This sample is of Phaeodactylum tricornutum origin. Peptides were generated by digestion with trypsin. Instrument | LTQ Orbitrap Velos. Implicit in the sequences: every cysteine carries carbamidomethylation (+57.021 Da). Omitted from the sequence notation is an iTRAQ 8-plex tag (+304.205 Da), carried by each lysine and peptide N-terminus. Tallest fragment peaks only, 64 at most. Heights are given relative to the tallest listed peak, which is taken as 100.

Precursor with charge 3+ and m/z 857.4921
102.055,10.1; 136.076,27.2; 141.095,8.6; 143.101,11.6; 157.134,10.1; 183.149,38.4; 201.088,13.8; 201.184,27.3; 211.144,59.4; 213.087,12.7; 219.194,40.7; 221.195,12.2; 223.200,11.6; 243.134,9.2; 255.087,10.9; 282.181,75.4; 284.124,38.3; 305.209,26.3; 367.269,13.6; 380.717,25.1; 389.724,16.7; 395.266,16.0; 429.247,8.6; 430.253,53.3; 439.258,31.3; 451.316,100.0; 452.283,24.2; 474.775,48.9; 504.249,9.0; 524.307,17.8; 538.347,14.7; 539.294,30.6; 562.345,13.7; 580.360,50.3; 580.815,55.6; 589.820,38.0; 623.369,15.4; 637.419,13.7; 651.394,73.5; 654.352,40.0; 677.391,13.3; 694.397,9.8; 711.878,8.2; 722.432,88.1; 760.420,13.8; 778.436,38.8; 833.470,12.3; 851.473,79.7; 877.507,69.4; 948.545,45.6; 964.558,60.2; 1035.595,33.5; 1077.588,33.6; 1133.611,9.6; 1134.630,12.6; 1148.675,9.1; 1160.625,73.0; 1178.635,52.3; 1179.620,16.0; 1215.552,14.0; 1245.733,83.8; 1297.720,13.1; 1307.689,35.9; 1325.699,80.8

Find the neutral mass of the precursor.
(m/z − 1.00728) × 3 = 2569.454 Da.

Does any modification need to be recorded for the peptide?
No.

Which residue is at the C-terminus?
Residue: lysine (K).

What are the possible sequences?
FGPATVAETFPLAIEAAEK, probability 90%

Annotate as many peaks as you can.
102.055: imm(E)
183.149: internal PL-CO
201.088: internal AE
211.144: internal PL
243.134: internal IE
282.181: internal PLA
305.209: intact tag
395.266: internal PLAI
429.247: internal FPLA
451.316: y1
452.283: b1
524.307: internal PLAIE
562.345: y2-H2O
580.360: y2
623.369: y9++
651.394: y3
677.391: b4
722.432: y4
760.420: b5-H2O
778.436: b5
833.470: y5-H2O
851.473: y5
877.507: b6
948.545: b7
964.558: y6
1035.595: y7
1077.588: b8
1148.675: y8
1160.625: b9-H2O
1178.635: b9
1245.733: y9
1307.689: b10-H2O
1325.699: b10

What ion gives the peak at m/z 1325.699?
The ion b10 gives the peak at m/z 1325.699; it corresponds to the first 10 residues (FGPATVAETF), charge 1+.

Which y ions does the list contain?
y1, y2, y3, y4, y5, y6, y7, y8 and y9.

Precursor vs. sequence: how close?
The m/z should be 857.4824 in theory, so the error is +11.3 ppm.